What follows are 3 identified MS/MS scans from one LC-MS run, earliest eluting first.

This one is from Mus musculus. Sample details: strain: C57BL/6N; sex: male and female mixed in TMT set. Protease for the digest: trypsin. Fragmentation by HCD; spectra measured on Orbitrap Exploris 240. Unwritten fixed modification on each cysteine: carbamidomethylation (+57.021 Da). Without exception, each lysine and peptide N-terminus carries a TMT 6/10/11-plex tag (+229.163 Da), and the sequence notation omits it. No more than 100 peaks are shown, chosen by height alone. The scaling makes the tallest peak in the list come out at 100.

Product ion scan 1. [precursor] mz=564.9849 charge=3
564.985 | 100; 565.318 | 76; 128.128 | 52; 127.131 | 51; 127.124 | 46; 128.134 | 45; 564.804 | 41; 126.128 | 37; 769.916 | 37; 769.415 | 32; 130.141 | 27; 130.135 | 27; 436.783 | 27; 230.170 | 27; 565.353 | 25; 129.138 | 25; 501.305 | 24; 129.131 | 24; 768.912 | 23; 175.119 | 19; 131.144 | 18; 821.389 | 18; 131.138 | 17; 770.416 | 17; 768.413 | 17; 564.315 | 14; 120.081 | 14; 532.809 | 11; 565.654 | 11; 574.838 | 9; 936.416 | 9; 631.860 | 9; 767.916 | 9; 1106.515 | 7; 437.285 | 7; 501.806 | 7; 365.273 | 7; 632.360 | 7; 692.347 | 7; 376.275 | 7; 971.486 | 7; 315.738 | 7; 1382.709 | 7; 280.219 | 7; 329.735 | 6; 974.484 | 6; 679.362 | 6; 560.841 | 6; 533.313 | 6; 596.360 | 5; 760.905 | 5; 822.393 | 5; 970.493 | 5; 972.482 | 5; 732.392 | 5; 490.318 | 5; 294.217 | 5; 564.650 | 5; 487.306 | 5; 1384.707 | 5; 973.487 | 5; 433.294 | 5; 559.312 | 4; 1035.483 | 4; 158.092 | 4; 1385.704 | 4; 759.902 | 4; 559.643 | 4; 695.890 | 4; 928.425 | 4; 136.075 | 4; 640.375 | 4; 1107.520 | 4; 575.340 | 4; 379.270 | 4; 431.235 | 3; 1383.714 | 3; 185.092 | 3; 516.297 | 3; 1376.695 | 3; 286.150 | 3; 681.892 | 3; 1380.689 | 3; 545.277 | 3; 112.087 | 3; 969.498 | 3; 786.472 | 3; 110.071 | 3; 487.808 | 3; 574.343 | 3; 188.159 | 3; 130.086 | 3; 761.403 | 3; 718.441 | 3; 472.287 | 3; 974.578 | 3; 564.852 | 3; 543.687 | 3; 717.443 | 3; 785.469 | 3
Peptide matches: {"KAVDEFNQQR": "99%"}
Peak annotations:
112.087,immonium R-NH3
120.081,immonium F
126.128,reporter ion
127.124,reporter ion
127.131,reporter ion
128.128,reporter ion
128.134,reporter ion
129.131,reporter ion
129.138,reporter ion
130.135,reporter ion
130.141,reporter ion
131.138,reporter ion
131.144,reporter ion
158.092,y1-NH3
175.119,y1
230.170,tag ion
286.150,y2-NH3
294.217,b1(2+)
329.735,b2(2+)
379.270,b3(2+)
431.235,y3
436.783,b4(2+)
437.285,b4(2+) 13C
501.305,b5(2+)
501.806,b5(2+) 13C
545.277,y4
559.312,prec-NH3(3+)
559.643,prec-NH3(3+) 13C
564.985,prec(3+)
565.318,prec(3+) 13C
565.654,prec(3+) 13C2
574.838,b6(2+)
575.340,b6(2+) 13C
631.860,b7(2+)
632.360,b7(2+) 13C
692.347,y5
695.890,b8(2+)
821.389,y6
822.393,y6 13C
936.416,y7
1035.483,y8
1106.515,y9
1107.520,y9 13C

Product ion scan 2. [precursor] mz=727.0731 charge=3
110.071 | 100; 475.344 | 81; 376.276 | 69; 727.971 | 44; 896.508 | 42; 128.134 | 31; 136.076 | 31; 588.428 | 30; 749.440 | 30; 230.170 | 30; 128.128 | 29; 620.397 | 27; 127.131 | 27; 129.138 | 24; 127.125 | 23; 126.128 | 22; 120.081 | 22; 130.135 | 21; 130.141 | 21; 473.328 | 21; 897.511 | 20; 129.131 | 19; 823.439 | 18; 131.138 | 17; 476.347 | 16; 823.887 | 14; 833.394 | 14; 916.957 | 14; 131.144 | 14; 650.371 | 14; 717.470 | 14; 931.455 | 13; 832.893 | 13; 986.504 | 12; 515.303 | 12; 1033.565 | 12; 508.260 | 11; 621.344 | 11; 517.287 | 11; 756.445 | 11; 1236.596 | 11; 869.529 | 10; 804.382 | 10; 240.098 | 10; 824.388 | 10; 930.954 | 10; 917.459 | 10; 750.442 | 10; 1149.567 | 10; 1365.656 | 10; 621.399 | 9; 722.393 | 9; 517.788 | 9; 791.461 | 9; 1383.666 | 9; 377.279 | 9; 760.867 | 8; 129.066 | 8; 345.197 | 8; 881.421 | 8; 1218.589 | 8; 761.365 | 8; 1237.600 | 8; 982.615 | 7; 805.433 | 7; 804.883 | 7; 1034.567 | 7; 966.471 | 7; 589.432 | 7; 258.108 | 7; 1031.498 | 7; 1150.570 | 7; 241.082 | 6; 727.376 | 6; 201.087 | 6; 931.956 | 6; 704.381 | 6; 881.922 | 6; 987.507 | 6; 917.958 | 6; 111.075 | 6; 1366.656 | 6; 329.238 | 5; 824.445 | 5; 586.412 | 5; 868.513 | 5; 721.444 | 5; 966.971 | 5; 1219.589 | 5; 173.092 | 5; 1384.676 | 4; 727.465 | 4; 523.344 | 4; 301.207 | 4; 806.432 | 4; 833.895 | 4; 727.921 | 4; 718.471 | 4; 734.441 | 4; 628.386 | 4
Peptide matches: {"VYGTVFHINQGNPFK": "99%"}
Peak annotations:
110.071,immonium H
111.075,immonium H 13C
120.081,immonium F
126.128,reporter ion
127.125,reporter ion
127.131,reporter ion
128.128,reporter ion
128.134,reporter ion
129.131,reporter ion
129.138,reporter ion
130.135,reporter ion
130.141,reporter ion
131.138,reporter ion
131.144,reporter ion
136.076,immonium Y
230.170,tag ion
329.238,b1
376.276,y1
377.279,y1 13C
517.287,b7(2+)
517.788,b7(2+) 13C
523.344,y2
620.397,y3
621.399,y3 13C
650.371,b4
721.444,a5
734.441,y4
749.440,b5
750.442,b5 13C
791.461,y5
868.513,a6
896.508,b6
897.511,b6 13C
1033.565,b7
1034.567,b7 13C
Likely interfering peptide: DYLTTYYSFHSGPVAEQEIVK (4+), giving y2 475.344, b2 508.260, y3 588.428, b3 621.344, y4 717.470, b4 722.393, b5 823.439, b6 986.504, b7 1149.567, b8 1236.596, b9 1383.666

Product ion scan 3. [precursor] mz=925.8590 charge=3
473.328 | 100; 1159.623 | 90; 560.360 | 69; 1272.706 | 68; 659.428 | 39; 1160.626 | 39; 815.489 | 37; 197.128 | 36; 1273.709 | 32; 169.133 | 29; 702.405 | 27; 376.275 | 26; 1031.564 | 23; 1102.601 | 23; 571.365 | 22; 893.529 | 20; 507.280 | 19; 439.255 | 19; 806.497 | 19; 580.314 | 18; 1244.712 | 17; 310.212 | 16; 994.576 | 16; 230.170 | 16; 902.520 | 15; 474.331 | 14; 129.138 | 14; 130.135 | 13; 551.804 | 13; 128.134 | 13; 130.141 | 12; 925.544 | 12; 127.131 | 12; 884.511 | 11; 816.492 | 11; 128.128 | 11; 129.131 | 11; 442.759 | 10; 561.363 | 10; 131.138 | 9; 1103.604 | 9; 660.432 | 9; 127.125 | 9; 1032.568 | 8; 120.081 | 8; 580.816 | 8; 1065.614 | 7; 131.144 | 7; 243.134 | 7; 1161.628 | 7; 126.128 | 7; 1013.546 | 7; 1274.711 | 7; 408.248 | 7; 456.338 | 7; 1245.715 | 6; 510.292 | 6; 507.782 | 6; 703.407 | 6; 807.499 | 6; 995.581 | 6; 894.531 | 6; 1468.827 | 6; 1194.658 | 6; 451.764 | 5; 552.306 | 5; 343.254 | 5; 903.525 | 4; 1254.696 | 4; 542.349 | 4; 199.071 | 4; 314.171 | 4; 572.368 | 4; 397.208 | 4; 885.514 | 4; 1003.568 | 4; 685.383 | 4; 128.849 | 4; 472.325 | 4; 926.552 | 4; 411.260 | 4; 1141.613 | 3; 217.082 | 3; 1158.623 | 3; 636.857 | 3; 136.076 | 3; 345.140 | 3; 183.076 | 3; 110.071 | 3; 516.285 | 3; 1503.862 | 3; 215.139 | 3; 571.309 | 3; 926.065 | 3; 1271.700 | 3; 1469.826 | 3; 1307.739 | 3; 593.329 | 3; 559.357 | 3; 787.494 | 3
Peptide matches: {"LIDMLSEAGLPVIEATSFVSPK": "99%"}
Peak annotations:
120.081,immonium F
126.128,reporter ion
127.125,reporter ion
127.131,reporter ion
128.128,reporter ion
128.134,reporter ion
129.131,reporter ion
129.138,reporter ion
130.135,reporter ion
130.141,reporter ion
131.138,reporter ion
131.144,reporter ion
169.133,internal PV-CO
197.128,internal PV
199.071,internal SE-H2O
215.139,internal IE-CO
217.082,internal SE
230.170,tag ion
243.134,internal IE
310.212,internal LPV
314.171,internal IEA
343.254,b1
345.140,internal SEAG
376.275,y1
439.255,internal PVIE
456.338,b2
473.328,y2
474.331,y2 13C
510.292,internal PVIEA
542.349,y3-H2O
560.360,y3
561.363,y3 13C
571.365,b3
572.368,b3 13C
659.428,y4
660.432,y4 13C
702.405,b4
703.407,b4 13C
787.494,a5
806.497,y5
807.499,y5 13C
815.489,b5
816.492,b5 13C
884.511,b6-H2O
885.514,b6-H2O 13C
893.529,y6
894.531,y6 13C
902.520,b6
903.525,b6 13C
994.576,y7
995.581,y7 13C
1003.568,a7
1013.546,b7-H2O
1031.564,b7
1032.568,b7 13C
1065.614,y8
1102.601,b8
1103.604,b8 13C
1141.613,b9-H2O
1159.623,b9
1160.626,b9 13C
1161.628,b9 13C2
1194.658,y9
1244.712,a10
1245.715,a10 13C
1254.696,b10-H2O
1272.706,b10
1273.709,b10 13C
1274.711,b10 13C2
1307.739,y10
1468.827,b12
1469.826,b12 13C
1503.862,y12